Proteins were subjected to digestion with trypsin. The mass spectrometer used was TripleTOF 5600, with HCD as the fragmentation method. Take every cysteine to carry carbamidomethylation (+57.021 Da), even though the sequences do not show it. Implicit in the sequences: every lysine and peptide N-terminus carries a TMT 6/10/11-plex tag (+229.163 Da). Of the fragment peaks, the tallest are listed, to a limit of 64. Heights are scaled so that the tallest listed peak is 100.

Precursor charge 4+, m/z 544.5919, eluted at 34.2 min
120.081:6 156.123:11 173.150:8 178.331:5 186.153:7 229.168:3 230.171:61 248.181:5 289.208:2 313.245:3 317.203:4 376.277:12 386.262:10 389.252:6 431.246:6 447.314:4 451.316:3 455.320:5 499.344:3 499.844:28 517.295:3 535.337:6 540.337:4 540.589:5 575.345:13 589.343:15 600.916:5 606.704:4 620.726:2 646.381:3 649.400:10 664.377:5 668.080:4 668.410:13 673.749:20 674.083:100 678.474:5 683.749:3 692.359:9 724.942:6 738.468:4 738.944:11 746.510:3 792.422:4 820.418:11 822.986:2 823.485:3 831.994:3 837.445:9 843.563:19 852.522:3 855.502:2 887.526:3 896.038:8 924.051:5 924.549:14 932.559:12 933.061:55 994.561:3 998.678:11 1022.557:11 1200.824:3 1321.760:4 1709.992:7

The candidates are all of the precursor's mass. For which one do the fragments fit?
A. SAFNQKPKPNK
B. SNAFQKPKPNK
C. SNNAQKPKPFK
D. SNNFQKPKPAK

The answer is D. Count the b and y ions that match: 2 for A, 3 for B, 3 for C and 11 for D.

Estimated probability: 0.99
Matched peaks: 120.081 (immonium F), 230.171 (intact tag), 289.208 (a1), 317.203 (b1), 376.277 (y1), 431.246 (b2), 447.314 (y2), 451.316 (y4^2+), 499.844 (y5^2+), 517.295 (a3), 540.337 (p-NH3^4+), 540.589 (p-NH3^4+ M+1), 589.343 (b6^2+), 678.474 (y6^2+), 692.359 (b4), 792.422 (a5), 820.418 (b5), 998.678 (y5)